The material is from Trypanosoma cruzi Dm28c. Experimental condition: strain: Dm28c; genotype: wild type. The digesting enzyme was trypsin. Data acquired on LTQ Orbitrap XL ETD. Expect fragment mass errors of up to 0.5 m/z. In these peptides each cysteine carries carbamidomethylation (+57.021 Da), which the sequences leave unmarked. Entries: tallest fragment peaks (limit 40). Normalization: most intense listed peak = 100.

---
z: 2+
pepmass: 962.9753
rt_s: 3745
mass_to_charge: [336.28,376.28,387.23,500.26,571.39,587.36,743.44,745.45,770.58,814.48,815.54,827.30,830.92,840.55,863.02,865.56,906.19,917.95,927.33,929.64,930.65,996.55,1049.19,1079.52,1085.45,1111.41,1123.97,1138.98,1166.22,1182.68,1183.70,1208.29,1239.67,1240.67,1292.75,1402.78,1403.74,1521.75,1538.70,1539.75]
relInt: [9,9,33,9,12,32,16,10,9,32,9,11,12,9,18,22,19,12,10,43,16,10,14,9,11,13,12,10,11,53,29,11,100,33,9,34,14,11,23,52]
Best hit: FVEFYGPGVDNLSLPDR (0.99)
Modified residues: none
Theoretical neutral mass: 1923.9367 Da
Error: -0.3 ppm
Backbone bonds with an ion: 10 of 16
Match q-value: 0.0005
Protein: Aconitate hydratase (TCDM_02343, V5B6G9)
Location: 289-305
Organism: Trypanosoma cruzi
Order not fixed by the main ion series: F1-E3, G8-V9, N11-L12, P15-R17
Peak identities: b3 = 376.28, y3 = 387.23, y4 = 500.26, y5 = 587.36, b6 = 743.44, y7 = 814.48, y7 13C = 815.54, y15-H2O²⁺ = 830.92, b7 = 840.55, y8 = 929.64, y8 13C = 930.65, b9 = 996.55, y10 = 1085.45, b10 = 1111.41, y11 = 1182.68, y11 13C = 1183.70, y12 = 1239.67, y12 13C = 1240.67, y13 = 1402.78, y13 13C = 1403.74, b14-NH3 = 1521.75, b14 = 1538.70